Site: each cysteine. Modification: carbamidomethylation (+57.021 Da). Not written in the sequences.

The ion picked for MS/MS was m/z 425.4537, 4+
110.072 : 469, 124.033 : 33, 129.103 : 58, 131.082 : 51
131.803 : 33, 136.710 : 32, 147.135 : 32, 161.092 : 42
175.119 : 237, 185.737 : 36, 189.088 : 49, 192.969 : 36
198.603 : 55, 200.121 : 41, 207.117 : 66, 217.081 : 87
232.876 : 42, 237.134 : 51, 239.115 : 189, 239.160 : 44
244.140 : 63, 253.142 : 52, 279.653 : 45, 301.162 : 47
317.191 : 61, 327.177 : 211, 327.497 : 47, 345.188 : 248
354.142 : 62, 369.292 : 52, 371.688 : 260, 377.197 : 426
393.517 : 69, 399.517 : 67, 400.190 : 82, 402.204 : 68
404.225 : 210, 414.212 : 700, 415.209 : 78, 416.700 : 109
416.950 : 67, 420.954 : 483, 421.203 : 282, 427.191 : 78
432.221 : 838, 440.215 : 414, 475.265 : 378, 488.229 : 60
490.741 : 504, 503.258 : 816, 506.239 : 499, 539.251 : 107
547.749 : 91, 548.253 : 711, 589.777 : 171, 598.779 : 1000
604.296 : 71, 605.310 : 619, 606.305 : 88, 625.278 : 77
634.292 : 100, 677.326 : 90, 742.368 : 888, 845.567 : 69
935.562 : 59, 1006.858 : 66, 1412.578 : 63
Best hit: RSTSATDTHHVEMAR (prob. 99%)
Molecular formula: C67H111N25O25S
Calculated mass: 1697.7904 Da
Precursor mass error: -2.7 ppm
Protein: Branched-chain alpha-ketoacid dehydrogenase kinase (BCKDK, O14874)
Protein positions: 30-44
Species: Homo sapiens
Residues whose order the peaks leave open: R1-S2, M13-A14
Assigned peaks:
598.779  y10 2+
742.368  y6
432.221  b4
503.258  b5
548.253  y9 2+
414.212  b4-H2O
605.310  y5
490.741  y8 2+
506.239  y4
420.954  precursor-H2O 4+
110.072  imm H
377.197  y3
440.215  y7 2+
475.265  a5
421.203  precursor-NH3 4+
371.688  y6 2+
345.188  b3
175.119  y1
327.177  b3-H2O
404.225  a4
239.115  TH internal
589.777  y10-H2O 2+
539.251  y9-H2O 2+
634.292  y11 2+
547.749  b10 2+
217.081  TD internal
399.517  y10 3+
244.140  b2
354.142  DTH internal
317.191  a3
488.229  y4-H2O
237.134  HV internal
189.088  ST internal
327.497  y8 3+
161.092  ST-CO internal

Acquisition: Source species: Homo sapiens. Ion dissociation was performed by HCD.